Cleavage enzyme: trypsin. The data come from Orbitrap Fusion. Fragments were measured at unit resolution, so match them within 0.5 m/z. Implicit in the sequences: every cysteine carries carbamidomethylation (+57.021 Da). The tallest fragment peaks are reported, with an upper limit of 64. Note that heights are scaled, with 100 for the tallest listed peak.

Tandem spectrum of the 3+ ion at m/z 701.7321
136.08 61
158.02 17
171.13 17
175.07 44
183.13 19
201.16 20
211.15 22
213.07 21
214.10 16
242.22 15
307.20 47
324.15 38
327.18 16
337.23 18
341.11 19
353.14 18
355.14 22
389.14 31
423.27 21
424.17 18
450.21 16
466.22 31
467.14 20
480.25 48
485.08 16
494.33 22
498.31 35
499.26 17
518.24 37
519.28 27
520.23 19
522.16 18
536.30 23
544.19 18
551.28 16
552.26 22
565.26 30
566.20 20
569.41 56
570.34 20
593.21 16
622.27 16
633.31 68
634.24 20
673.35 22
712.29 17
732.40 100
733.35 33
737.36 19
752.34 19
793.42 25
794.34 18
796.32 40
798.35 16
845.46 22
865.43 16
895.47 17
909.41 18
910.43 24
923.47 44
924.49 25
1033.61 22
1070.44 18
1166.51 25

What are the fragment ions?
{"136.08": "Y immonium", "158.02": "y_1-NH3", "175.07": "y_1", "183.13": "a_2", "201.16": "y_3++", "211.15": "b_2", "324.15": "b_3", "423.27": "y_7++", "480.25": "y_4-H2O", "498.31": "y_4", "536.30": "b_5", "551.28": "y_5-H2O", "552.26": "y_5-NH3", "569.41": "y_5", "570.34": "y_5 13C", "732.40": "y_6", "733.35": "y_6 13C", "845.46": "y_7", "923.47": "b_9", "924.49": "b_9 13C", "1033.61": "y_9", "1070.44": "b_10"}

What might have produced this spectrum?
* IPIIVTGNDFSTLYAPLIR [99%]

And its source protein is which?
Ribulose 1,5-bisphosphate carboxylase small subunit (Tery_1574, Q115H0), residues 151 to 169.

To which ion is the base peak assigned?
Peak m/z 732.40 -> y_6: the last 6 residues (YAPLIR), charge 1+.